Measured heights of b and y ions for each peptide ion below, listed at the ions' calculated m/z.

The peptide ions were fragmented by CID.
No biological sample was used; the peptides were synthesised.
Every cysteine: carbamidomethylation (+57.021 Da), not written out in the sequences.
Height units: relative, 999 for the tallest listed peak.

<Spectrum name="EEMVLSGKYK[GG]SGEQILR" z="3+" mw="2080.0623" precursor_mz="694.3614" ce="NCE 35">
<m_z>259.0925 288.2030 329.6978 358.2085 390.1329 401.2871 489.2014 519.2523 522.7935 529.3456 602.2854 604.3251 640.3212 658.3882 668.3726 683.8372 696.8834 712.3480 715.4097 740.3994 746.3389 776.8692 796.9414 802.4418 840.8985 846.4756 874.4339 897.4406 911.9958 953.9826 976.5172 1037.4972 1044.5796 1207.6429</m_z>
<rel>60 30 10 20 90 40 100 20 140 90 150 130 60 60 140 50 40 20 130 999 20 40 889 260 20 310 30 50 330 70 30 30 50 20</rel>
<annotation>"b2" "y2" "y5 2+" "y6 2+" "b3" "y3" "b4" "b9 2+" "y8 2+" "y4" "b5" "y9 2+" "b10 2+" "y5" "y10 2+" "b11 2+" "y11 2+" "b12 2+" "y6" "y12 2+" "b7" "b13 2+" "y13 2+" "y7" "b14 2+" "y14 2+" "b8" "b15 2+" "y15 2+" "b16 2+" "y16 2+" "b9" "y8" "y9"</annotation>
</Spectrum>

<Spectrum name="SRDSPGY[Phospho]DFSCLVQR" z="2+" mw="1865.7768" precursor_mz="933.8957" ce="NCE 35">
<m_z>303.1775 359.1674 402.2459 446.1994 512.7477 515.3300 543.2521 553.2029 596.7190 600.2736 662.7732 675.3607 676.7343 711.2996 733.2763 754.8156 762.3927 782.8105 812.3291 843.3033 846.8398 890.3796 909.4611 958.3302 1024.4880 1105.3987 1192.4307 1267.5177 1324.5392 1352.4613 1421.5919 1465.5454 1508.6239 1564.6138 1623.6509 1692.6724</m_z>
<rel>50 370 100 330 20 100 80 20 10 40 20 90 70 100 20 80 210 70 30 130 90 250 999 639 130 90 20 40 260 30 529 80 340 140 60 90</rel>
<annotation>"y2" "b3" "y3" "b4" "y8 2+" "y4" "b5" "b9 2+" "b10 2+" "b6" "y10 2+" "y5" "b11 2+" "y11 2+" "b12 2+" "y12 2+" "y6" "b13 2+" "y13 2+" "b7" "b14 2+" "y14 2+" "y7" "b8" "y8" "b9" "b10" "y9" "y10" "b11" "y11" "b12" "y12" "b13" "y13" "b14"</annotation>
</Spectrum>

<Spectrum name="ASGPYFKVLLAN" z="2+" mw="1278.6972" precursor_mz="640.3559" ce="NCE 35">
<m_z>204.0979 317.1819 430.2660 476.2140 482.2686 484.2842 529.3344 532.8106 538.8106 561.3213 574.3292 604.8373 623.2824 657.4294 751.3774 804.4978 850.4457 963.5298 967.5612 1064.6139 1076.6139 1121.6354 1147.6510</m_z>
<rel>190 210 100 90 40 20 150 460 480 789 899 220 649 220 70 140 210 569 140 40 999 30 639</rel>
<annotation>"y2" "y3" "y4" "b5" "b9 2+" "y8 2+" "y5" "y9 2+" "b10 2+" "y10 2+" "b11 2+" "y11 2+" "b6" "y6" "b7" "y7" "b8" "b9" "y8" "y9" "b10" "y10" "b11"</annotation>
</Spectrum>

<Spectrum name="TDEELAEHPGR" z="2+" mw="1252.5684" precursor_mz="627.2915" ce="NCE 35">
<m_z>217.0819 232.1404 329.1932 333.6695 346.1245 390.2116 454.7329 463.1985 466.2521 475.1671 511.7249 519.2542 540.2357 576.7676 588.2512 595.2947 659.2883 666.3318 779.4158 788.3309 908.4584 925.3898 1022.4425 1037.5011 1079.4640</m_z>
<rel>80 30 869 10 90 70 110 20 839 200 30 629 20 180 160 859 110 999 529 180 200 689 20 70 40</rel>
<annotation>"b2" "y2" "y3" "y6 2+" "b3" "y7 2+" "y8 2+" "b8 2+" "y4" "b4" "b9 2+" "y9 2+" "b10 2+" "y10 2+" "b5" "y5" "b6" "y6" "y7" "b7" "y8" "b8" "b9" "y9" "b10"</annotation>
</Spectrum>

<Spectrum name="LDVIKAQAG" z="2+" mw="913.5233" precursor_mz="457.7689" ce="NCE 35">
<m_z>147.0764 229.1183 328.1867 343.7134 346.1721 384.7343 401.2269 420.2529 441.2708 474.2671 569.3657 587.3511 640.4028 686.4196 768.4614 801.4465</m_z>
<rel>50 390 370 310 50 20 30 220 270 509 40 809 20 999 210 100</rel>
<annotation>"y2" "b2" "b3" "y7 2+" "y4" "b7 2+" "y8 2+" "b8 2+" "b4" "y5" "b5" "y6" "b6" "y7" "b7" "y8"</annotation>
</Spectrum>